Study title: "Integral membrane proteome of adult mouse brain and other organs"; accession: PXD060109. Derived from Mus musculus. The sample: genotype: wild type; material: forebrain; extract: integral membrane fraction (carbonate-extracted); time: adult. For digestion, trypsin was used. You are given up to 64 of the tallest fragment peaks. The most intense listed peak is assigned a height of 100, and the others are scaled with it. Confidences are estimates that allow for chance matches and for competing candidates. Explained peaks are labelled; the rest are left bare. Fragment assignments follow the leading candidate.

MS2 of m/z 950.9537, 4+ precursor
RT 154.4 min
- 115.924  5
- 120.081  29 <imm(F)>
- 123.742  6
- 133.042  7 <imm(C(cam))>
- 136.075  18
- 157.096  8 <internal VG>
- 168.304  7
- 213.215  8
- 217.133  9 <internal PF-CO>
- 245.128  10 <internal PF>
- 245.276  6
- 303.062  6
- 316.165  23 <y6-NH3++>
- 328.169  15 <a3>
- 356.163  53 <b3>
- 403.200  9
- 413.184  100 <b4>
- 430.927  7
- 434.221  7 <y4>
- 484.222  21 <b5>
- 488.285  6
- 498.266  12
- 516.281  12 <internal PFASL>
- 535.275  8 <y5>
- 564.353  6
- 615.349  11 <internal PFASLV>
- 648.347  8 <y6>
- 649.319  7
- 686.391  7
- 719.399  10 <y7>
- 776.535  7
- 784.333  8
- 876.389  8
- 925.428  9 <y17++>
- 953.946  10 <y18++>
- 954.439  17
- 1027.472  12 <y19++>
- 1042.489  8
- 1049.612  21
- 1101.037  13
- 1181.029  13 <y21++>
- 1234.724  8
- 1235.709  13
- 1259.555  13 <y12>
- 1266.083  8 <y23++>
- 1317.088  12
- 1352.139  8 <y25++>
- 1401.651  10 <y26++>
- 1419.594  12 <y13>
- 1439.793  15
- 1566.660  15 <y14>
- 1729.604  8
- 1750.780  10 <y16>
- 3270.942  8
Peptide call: C[Pyro-carbamidomethyl]LVGAPFASLVATGLC[Carbamidomethyl]FFGVALFC[Carbamidomethyl]GC[Carbamidomethyl]GHEALTGTEK (0.70); or none of these (0.30)
Measured neutral mass: 3799.786 Da